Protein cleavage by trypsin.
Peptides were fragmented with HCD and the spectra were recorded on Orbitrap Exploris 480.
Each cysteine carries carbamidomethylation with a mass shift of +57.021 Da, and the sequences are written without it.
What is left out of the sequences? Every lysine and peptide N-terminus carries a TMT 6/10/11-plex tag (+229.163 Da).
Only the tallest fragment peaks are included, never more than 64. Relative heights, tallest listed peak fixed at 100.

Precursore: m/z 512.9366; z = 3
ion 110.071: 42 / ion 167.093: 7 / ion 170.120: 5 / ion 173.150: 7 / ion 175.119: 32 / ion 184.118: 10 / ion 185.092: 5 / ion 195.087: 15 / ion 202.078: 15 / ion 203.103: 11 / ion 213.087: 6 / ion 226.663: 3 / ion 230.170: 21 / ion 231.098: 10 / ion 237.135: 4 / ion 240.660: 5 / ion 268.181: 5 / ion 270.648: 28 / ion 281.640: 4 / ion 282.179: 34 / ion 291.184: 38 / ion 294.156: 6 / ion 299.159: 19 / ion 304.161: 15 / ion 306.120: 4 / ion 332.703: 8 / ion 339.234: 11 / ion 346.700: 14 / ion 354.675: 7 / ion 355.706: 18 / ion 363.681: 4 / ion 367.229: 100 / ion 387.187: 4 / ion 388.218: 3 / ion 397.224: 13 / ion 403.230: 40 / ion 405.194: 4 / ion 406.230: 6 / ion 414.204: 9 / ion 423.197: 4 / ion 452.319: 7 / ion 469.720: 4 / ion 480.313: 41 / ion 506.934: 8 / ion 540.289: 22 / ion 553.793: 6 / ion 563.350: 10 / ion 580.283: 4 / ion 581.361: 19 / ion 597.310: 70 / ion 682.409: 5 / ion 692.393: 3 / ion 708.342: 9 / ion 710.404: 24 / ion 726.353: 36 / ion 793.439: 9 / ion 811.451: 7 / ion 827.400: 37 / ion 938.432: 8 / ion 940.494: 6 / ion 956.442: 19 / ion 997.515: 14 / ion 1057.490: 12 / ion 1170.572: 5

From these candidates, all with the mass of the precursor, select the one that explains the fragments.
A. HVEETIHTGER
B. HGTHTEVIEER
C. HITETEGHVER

Final answer: C, HITETEGHVER.

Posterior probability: 99%
Annotated peaks: y1 +R 175.119, y2 +E 304.161, y3 +V 403.230, y4 +H 540.289, y4^2 270.648, y5 +G 597.310, y5^2 299.159, y6 +E 726.353, y6^2 363.681, y7 +T 827.400, y7^2 414.204, y8 +E 956.442, y9 +T 1057.490, y10 +I 1170.572, b1 +H 367.229, b1^2 184.118, b2 +I 480.313, b2^2 240.660, b3 +T 581.361, b3^2 291.184, b4 +E 710.404, b4^2 355.706, b5 +T 811.451, b5^2 406.230, b6 +E 940.494, b7 +G 997.515, y5-17 580.283, y6-18 708.342, y6-18^2 354.675, y7-18^2 405.194, y8-18 938.432, y8-18^2 469.720, b3-18 563.350, b3-18^2 282.179, b4-18 692.393, b4-18^2 346.700, b5-18 793.439, b5-18^2 397.224, a1 339.234, a2 452.319, a4 682.409, prec-18^3 506.934, internal-GH-28 167.093, internal-GH 195.087, internal-TE-28 203.103, internal-TE-18 213.087, internal-TE 231.098, internal-HV 237.135, internal-GHV 294.156, internal-EGHV 423.197, imm(H) 110.071, tag ion 230.170